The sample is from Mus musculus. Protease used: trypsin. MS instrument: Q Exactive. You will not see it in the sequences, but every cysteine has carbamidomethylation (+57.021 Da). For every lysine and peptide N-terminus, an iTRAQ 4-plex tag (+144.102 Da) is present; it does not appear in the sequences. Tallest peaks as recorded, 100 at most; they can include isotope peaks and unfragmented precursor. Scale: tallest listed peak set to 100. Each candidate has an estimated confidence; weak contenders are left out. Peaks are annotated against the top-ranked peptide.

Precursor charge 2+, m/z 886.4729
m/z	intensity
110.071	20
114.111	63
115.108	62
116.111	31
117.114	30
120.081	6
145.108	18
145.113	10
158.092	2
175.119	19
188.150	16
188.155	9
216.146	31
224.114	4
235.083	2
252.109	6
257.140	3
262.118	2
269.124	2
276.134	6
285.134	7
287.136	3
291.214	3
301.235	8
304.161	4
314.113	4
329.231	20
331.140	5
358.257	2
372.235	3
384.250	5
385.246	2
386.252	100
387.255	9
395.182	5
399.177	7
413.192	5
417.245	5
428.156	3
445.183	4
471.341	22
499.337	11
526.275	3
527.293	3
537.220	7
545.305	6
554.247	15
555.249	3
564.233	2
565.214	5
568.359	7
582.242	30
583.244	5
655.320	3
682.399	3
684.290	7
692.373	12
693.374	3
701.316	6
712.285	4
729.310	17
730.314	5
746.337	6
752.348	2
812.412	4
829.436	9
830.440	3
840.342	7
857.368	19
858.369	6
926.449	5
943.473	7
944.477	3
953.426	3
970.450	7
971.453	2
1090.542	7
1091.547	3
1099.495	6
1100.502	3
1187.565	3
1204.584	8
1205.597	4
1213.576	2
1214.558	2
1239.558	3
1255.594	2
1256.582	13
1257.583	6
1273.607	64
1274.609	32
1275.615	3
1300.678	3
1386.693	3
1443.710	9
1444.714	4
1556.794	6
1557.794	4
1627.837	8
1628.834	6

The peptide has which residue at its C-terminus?
Arginine, symbol R.

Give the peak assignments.
m/z 175.119: y1
m/z 304.161: y2
m/z 417.245: y3
m/z 545.305: y4
m/z 692.373: y5
m/z 829.436: y6
m/z 943.473: y7
m/z 1090.542: y8
m/z 1204.584: y9
m/z 1273.607: y10
m/z 1386.693: y11
m/z 1443.710: y12
m/z 1556.794: y13
m/z 216.146: b1
m/z 329.231: b2
m/z 386.252: b3
m/z 499.337: b4
m/z 568.359: b5
m/z 682.399: b6
m/z 158.092: y1-NH3
m/z 287.136: y2-NH3
m/z 527.293: y4-H2O
m/z 812.412: y6-NH3
m/z 926.449: y7-NH3
m/z 1187.565: y9-NH3
m/z 1255.594: y10-H2O
m/z 1256.582: y10-NH3
m/z 188.150: a1
m/z 301.235: a2
m/z 358.257: a3
m/z 471.341: a4
m/z 224.114: internal NH-CO
m/z 252.109: internal NH
m/z 257.140: internal HF-CO
m/z 262.118: internal NF
m/z 276.134: internal FQ
m/z 285.134: internal HF
m/z 331.140: internal S(-18.01)NF
m/z 399.177: internal FNH
m/z 413.192: internal HFQ
m/z 445.183: internal S(-18.01)NFN
m/z 526.275: internal HFQI
m/z 110.071: imm H
m/z 120.081: imm F
m/z 145.108: intact tag
m/z 114.111: reporter ion
m/z 115.108: reporter ion
m/z 116.111: reporter ion
m/z 117.114: reporter ion
m/z 387.255: b3 iso1
m/z 693.374: y5 iso1
m/z 830.440: y6 iso1
m/z 944.477: y7 iso1
m/z 1091.547: y8 iso1
m/z 1205.597: y9 iso1
m/z 1257.583: y10-NH3 iso1
m/z 1274.609: y10 iso1
m/z 1275.615: y10 iso2
m/z 1444.714: y12 iso1
m/z 1557.794: y13 iso1

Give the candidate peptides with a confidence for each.
1. ALGIS(-18.01)NFNHFQIER	highly likely